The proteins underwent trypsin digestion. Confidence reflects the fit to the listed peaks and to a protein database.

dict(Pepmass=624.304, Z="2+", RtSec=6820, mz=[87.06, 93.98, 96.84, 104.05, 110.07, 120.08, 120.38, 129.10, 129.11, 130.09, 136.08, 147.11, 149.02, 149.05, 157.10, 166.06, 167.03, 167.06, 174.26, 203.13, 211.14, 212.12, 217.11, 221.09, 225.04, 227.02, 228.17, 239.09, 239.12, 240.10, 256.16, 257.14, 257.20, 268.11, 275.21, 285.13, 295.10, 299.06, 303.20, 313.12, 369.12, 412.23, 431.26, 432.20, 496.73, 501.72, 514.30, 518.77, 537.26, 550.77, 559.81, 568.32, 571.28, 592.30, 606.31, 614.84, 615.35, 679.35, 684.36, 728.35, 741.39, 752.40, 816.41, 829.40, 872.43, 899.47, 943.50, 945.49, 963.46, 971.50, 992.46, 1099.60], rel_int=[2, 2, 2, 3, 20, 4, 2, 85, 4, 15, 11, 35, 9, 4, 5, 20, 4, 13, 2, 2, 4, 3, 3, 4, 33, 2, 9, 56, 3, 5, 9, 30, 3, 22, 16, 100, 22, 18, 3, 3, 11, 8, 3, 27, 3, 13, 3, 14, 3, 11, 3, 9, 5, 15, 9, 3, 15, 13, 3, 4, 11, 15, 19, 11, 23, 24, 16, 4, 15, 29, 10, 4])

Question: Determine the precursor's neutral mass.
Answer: Subtract 1.00728 from the m/z and multiply the result by 2: 1246.593 Da.

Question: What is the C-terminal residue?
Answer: Lysine, written K.

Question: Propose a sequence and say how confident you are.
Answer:
1. FHFHTM[+15.9949]QGVK (confident)

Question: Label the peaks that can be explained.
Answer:
| m/z | ion |
|---|---|
| 147.11 | y1 |
| 303.20 | y3 |
| 431.26 | y4 |
| 679.35 | y6 |
| 816.41 | y7 |
| 963.46 | y8 |
| 550.77 | y9^2 |
| 285.13 | b2 |
| 432.20 | b3 |
| 501.72 | b8^2 |
| 129.10 | y1-H2O |
| 130.09 | y1-NH3 |
| 228.17 | y2-H2O |
| 514.30 | y5-CH4SO |
| 615.35 | y6-CH4SO |
| 752.40 | y7-CH4SO |
| 899.47 | y8-CH4SO |
| 518.77 | y9-CH4SO^2 |
| 257.14 | a2 |
| 104.05 | immonium M |
| 110.07 | immonium H |
| 120.08 | immonium F |

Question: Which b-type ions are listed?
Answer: b2, b3 and b8.